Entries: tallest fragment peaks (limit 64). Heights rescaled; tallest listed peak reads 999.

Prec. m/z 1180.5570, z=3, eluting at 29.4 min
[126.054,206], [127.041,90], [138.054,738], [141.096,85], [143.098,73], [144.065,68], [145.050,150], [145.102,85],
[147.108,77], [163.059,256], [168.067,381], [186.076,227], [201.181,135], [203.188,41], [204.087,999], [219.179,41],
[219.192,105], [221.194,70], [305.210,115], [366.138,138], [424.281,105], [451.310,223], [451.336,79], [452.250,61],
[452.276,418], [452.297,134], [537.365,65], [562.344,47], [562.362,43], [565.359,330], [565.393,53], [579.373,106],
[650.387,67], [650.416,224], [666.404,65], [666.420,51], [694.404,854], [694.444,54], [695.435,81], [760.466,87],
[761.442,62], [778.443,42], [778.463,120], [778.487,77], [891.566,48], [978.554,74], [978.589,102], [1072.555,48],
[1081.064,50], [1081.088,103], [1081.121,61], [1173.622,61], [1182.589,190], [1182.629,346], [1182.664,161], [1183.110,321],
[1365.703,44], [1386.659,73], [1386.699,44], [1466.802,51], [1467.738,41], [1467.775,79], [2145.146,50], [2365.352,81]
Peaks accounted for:
451.310: y_1
579.373: y_2
650.416: y_3
778.463: y_4
891.566: y_5
978.589: y_6
1467.775: y_10
452.276: b_1
565.359: b_2
694.404: b_3
562.344: y_2-NH3
761.442: y_4-NH3
1365.703: b_9-H2O
424.281: a_1
537.365: a_2
666.420: a_3
138.054: HexNAc fragment
144.065: HexNAc fragment
168.067: HexNAc-2H2O
186.076: HexNAc-H2O
204.087: HexNAc
366.138: HexHexNAc
1081.088: Y0 2+
1182.629: Y1 2+
305.210: intact tag
Leading candidate: (itraq8)-FLEPYN(HexNAc2Hex6)DSIQAQK(itraq8)
Estimated confidence: 90%
Precursor mass error: +1.6 ppm
Bonds covered: 9 of 12

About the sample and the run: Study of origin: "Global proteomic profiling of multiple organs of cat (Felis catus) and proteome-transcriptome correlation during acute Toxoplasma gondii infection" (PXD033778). Sample from Felis catus. Cats were orally infected with Toxoplasma gondii PRU cysts or given PBS, and six organs were harvested on day 7 post-infection. iTRAQ 8-plex proteomics compared infected and control cats in each organ. Sample conditions: time: 7 days post-infection. Digestion of the proteins employed trypsin. Instrument: TripleTOF 5600.